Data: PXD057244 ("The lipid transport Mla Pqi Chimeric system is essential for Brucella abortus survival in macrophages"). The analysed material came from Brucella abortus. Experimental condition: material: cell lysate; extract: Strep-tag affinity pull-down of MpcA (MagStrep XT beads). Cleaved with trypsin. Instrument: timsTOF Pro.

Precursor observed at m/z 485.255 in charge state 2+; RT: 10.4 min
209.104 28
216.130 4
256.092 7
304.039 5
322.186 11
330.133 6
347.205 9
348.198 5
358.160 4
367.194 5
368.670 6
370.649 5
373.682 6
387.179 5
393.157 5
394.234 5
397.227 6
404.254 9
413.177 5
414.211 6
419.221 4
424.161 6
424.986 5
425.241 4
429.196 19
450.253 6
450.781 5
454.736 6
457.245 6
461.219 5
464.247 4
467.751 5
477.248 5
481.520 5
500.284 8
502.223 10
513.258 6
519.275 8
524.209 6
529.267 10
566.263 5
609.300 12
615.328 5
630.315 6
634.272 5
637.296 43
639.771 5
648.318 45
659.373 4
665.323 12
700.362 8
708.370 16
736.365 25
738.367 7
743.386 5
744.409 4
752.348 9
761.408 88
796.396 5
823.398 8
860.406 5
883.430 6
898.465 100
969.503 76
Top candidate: AHIEDAVSK
Confidence: confident
Lower-ranked matches: none in contention
Modified residues: none | Chemical formula: C41H68N12O15 | Calculated monoisotopic mass: 968.4927 Da | Bonds covered: 8 of 8 | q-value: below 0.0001 | Species: Brucella abortus | Precursor neutral mass: 968.495 Da | Residues whose order the peaks leave open: none
Peaks accounted for:
209.104 28 b2
216.130 4 n/a
256.092 7 n/a
304.039 5 n/a
322.186 11 b3
330.133 6 n/a
347.205 9 n/a
348.198 5 n/a
358.160 4 internal IED
367.194 5 n/a
368.670 6 n/a
370.649 5 n/a
373.682 6 n/a
387.179 5 n/a
393.157 5 n/a
394.234 5 n/a
397.227 6 n/a
404.254 9 y4
413.177 5 n/a
414.211 6 n/a
419.221 4 n/a
424.161 6 n/a
424.986 5 n/a
425.241 4 n/a
429.196 19 internal IEDA
450.253 6 n/a
450.781 5 n/a
454.736 6 n/a
457.245 6 n/a
461.219 5 n/a
464.247 4 n/a
467.751 5 n/a
477.248 5 n/a
481.520 5 n/a
500.284 8 n/a
502.223 10 n/a
513.258 6 n/a
519.275 8 y5
524.209 6 n/a
529.267 10 n/a
566.263 5 b5
609.300 12 a6
615.328 5 n/a
630.315 6 y6-H2O
634.272 5 n/a
637.296 43 b6
639.771 5 n/a
648.318 45 y6
659.373 4 n/a
665.323 12 n/a
700.362 8 n/a
708.370 16 a7
736.365 25 b7
738.367 7 n/a
743.386 5 y7-H2O
744.409 4 n/a
752.348 9 n/a
761.408 88 y7
796.396 5 n/a
823.398 8 b8
860.406 5 n/a
883.430 6 n/a
898.465 100 y8
969.503 76 parent